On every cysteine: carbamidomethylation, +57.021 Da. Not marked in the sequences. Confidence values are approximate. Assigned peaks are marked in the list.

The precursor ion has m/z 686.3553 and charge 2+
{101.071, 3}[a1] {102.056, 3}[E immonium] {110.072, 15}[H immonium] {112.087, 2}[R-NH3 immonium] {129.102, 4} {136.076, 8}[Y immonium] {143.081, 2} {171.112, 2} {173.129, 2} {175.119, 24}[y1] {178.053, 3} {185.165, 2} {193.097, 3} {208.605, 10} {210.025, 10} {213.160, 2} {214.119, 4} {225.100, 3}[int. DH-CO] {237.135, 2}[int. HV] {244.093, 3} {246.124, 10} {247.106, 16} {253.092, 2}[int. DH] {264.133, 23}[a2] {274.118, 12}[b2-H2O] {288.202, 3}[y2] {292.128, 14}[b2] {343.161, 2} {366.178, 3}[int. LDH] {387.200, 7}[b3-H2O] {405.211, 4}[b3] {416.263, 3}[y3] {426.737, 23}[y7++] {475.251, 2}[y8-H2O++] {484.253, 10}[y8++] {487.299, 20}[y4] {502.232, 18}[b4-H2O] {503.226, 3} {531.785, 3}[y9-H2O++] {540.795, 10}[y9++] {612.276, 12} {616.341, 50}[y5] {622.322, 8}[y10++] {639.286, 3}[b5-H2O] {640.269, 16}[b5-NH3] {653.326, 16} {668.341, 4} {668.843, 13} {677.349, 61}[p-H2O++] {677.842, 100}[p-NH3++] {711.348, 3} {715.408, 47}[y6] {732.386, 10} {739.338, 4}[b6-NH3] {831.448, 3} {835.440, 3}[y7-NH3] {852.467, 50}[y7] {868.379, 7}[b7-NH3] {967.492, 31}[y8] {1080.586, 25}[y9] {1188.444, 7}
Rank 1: QYLDHVEAQLR [0.99]
PTMs: none | Molecular formula: C60H94N18O19 | Theoretical neutral mass: 1370.6943 Da | Precursor mass error: +1.3 ppm | Explained intensity: 81% | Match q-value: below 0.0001 | Protein match: Cell division protein DivIVA (RAM_41685, A0A9R0P5S6) | Protein positions: 36-46 | Species: Amycolatopsis mediterranei

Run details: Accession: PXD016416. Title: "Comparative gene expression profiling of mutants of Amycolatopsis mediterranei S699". Organism(s): Amycolatopsis mediterranei S699. Recorded for this sample: material: cells. Protease: trypsin. MS/MS acquired on Q Exactive.